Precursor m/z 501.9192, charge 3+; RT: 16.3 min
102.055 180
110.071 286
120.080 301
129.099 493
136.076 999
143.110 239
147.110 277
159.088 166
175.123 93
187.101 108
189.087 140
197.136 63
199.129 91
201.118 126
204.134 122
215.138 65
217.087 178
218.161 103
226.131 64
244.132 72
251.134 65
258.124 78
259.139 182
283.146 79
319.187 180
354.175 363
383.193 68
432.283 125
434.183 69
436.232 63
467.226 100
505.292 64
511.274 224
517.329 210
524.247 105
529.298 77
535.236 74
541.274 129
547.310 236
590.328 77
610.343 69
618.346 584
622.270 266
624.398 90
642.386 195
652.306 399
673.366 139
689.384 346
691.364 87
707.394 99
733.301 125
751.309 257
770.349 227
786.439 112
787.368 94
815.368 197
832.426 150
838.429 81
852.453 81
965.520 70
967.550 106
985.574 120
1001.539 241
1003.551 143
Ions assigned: 432.28 y4 | 547.31 y5 | 618.35 y6 | 689.38 y7 | 852.45 y8 | 467.23 b4 | 524.25 b5 | 652.31 b6 | 815.37 b7 | 529.30 y5-H2O | 189.09 a2 | 436.23 HLGQ internal | 102.06 E immonium | 110.07 H immonium | 136.08 Y immonium
Peptide: SEHLGQYAADLTAK (prob. 0.99)
Elemental formula: C65H102N18O23; Calculated mass: 1502.7365 Da; Explained intensity: 36%; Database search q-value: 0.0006; Observed mass: 1502.736 Da; Peptide ends: one end was not made by the enzyme; Stretches of unproven order: S1-L4, L11-K14

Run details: Digested with trypsin.